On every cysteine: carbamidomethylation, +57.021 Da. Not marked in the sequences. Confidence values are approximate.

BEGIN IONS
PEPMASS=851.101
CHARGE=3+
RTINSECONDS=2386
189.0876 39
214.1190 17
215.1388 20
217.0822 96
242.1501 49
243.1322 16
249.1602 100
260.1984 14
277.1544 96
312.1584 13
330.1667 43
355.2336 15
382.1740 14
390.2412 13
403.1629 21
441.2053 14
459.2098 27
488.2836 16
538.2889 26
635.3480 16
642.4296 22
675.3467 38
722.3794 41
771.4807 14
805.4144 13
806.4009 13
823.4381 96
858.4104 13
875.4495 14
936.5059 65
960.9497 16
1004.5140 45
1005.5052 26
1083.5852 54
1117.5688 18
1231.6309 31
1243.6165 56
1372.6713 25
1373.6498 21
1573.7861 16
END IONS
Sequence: YLIQITDMDNLNIETVHYLDK
Probability: 0.99
Elemental formula: C114H179N27O37S
Monoisotopic mass: 2550.2676 Da
Neutral mass: 2550.281 Da
Labelled peaks: y4 (538.2889), y5 (675.3467), y7 (875.4495), y8 (1004.5140), y9 (1117.5688), y10 (1231.6309), y13 (1573.7861), y16 2+ (960.9497), b2 (277.1544), b3 (390.2412), a2 (249.1602), ITD internal (330.1667), LIQ internal (355.2336)

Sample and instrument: Sample details: organism: Plasmodium falciparum; strain: NF54; extract: streptavidin pull-down of biotinylated proteins; method: nanoLC-MS/MS Orbitrap Exploris 480 DDA positive mode. Proteolysis: trypsin. Precursors were fragmented using HCD.